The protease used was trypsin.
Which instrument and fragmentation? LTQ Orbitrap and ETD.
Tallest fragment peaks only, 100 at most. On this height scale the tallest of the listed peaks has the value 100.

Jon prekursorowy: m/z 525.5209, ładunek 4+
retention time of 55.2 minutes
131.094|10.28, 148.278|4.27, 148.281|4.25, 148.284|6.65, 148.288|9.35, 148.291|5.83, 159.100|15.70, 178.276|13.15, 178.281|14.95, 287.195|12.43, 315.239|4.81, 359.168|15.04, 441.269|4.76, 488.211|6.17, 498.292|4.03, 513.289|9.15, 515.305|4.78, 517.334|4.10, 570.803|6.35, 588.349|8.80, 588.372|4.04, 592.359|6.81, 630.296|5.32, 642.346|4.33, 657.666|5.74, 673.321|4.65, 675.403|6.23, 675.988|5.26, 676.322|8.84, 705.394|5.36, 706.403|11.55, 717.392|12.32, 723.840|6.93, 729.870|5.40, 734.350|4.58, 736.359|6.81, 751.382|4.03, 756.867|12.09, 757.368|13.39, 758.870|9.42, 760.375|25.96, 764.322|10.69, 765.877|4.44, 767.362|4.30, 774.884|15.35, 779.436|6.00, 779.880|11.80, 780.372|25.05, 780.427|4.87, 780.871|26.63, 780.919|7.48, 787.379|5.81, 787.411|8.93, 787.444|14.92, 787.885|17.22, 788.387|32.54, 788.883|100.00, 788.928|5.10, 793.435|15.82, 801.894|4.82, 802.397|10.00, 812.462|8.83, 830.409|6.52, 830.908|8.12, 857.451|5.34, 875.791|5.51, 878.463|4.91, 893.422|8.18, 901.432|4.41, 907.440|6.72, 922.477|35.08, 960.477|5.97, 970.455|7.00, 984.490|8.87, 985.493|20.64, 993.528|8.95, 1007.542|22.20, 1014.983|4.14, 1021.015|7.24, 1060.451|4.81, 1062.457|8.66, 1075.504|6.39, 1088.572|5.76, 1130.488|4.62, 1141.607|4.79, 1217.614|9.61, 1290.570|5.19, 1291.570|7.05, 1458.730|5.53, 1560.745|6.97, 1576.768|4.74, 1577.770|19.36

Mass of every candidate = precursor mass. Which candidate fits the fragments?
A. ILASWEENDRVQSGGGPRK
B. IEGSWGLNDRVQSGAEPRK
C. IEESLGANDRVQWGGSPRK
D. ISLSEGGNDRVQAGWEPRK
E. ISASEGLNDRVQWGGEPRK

Selected: A, ILASWEENDRVQSGGGPRK.

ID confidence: 0.99
What each peak is: 131.094 = z1+, 287.195 = z2+, 315.239 = c3+, 441.269 = z4+, 498.292 = z5+, 513.289 = z10++, 570.803 = z11++, 588.349 = c5+, 642.346 = z7+, 717.392 = c6+, 729.870 = c12++, 756.867 = z14++, 757.368 = z14++ 13C, 801.894 = c14++, 830.409 = c15++, 830.908 = c15++ 13C, 893.422 = z16++, 907.440 = c17++, 960.477 = c8+, 985.493 = c18++, 1075.504 = c9+, 1141.607 = z11+H+, 1458.730 = c12+